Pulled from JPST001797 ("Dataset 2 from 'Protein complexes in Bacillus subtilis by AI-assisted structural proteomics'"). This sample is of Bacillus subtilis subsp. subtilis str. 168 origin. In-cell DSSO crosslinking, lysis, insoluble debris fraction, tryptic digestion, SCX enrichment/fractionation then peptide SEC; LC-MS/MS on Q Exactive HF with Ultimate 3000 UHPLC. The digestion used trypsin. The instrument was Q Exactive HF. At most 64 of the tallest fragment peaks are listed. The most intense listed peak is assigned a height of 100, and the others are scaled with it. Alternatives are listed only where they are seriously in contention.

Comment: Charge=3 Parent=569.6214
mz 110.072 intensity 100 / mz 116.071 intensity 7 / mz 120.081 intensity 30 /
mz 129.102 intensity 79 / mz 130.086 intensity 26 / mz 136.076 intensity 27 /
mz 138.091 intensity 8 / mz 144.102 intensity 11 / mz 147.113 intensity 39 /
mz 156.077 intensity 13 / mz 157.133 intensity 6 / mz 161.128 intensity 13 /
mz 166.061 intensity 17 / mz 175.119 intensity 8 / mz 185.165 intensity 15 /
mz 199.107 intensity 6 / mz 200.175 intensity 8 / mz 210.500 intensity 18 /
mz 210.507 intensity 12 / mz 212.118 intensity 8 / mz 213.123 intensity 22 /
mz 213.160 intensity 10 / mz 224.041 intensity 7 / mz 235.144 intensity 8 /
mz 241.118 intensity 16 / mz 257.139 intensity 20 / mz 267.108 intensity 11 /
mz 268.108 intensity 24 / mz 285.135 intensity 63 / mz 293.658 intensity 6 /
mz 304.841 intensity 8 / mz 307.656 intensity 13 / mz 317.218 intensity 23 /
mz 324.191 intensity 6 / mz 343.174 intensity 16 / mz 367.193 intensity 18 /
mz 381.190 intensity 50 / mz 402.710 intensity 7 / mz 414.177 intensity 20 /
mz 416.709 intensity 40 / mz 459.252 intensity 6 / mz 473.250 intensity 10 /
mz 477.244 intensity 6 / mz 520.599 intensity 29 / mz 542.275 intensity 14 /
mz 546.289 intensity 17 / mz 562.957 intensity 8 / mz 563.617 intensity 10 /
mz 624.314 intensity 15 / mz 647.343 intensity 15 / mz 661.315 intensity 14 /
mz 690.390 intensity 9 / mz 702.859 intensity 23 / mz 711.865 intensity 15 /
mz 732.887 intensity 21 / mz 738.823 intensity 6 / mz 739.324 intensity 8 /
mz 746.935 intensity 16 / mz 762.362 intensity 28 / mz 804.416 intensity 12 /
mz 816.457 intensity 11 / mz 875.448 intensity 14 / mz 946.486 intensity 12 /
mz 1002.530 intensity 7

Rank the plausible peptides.
FHEPLHALTDGGDGLK - 0.99

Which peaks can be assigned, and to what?
imm H at 110.072; imm F at 120.081; y1-H2O at 129.102; y1-NH3 at 130.086; y1 at 147.113; a2 at 257.139; int HE at 267.108; b2 at 285.135; y3 at 317.218; b6++ at 381.190; b3 at 414.177; b7++ at 416.709; b8++ at 473.250; int HEPL at 477.244; y15+++ at 520.599; y11++ at 542.275; y6 at 546.289; p-H2O+++ at 563.617; b5 at 624.314; y13++ at 647.343; y7 at 661.315; y14-H2O++ at 702.859; y14++ at 711.865; y8 at 762.362; y9 at 875.448; y10 at 946.486